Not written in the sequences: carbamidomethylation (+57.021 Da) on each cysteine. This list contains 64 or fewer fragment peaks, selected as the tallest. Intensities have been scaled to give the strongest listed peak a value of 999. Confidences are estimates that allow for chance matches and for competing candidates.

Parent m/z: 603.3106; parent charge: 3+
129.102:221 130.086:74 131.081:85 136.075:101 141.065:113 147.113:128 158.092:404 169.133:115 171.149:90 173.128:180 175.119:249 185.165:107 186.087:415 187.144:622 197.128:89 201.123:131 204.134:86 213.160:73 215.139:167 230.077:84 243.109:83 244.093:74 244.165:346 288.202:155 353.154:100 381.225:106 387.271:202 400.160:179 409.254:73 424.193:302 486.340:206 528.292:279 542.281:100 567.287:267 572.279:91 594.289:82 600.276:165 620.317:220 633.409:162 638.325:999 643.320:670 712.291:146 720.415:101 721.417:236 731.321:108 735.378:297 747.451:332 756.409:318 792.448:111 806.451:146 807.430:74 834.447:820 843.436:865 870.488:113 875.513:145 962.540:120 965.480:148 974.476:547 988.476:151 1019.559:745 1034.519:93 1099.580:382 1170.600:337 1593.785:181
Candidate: TISGHAAPVMSIDFHPK, firm, 99%
Modified residues: none | Elemental formula: C81H126N22O23S | Precursor mass error: +0.7 ppm
Identified fragments: {"638.33": "b7", "843.44": "y7", "834.45": "b9", "643.32": "y5", "187.14": "a2", "974.48": "y8", "244.17": "y2", "1170.60": "y10", "756.41": "y6", "735.38": "b8", "528.29": "y4", "567.29": "b6", "129.10": "y1-H2O", "620.32": "b7-H2O", "1593.79": "y15", "173.13": "internal-IS-CO", "400.16": "internal-DFH", "215.14": "b2", "965.48": "b10", "806.45": "a9", "201.12": "internal-IS", "147.11": "y1", "381.23": "y3", "353.15": "internal-SGHA", "197.13": "b2-H2O", "130.09": "y1-NH3"}

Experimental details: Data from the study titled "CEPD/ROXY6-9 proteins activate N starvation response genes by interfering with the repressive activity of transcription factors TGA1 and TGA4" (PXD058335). The sample was taken from Arabidopsis thaliana. Sample conditions: strain: Col-0; material: root; treatment: biotin 150 µM, 1 h; extract: streptavidin pull-down of biotinylated proteins. Protein cleavage by trypsin. Recorded on Q Exactive HF. Multiply charged fragments may be listed at their singly charged m/z, since the data were charge-deconvoluted.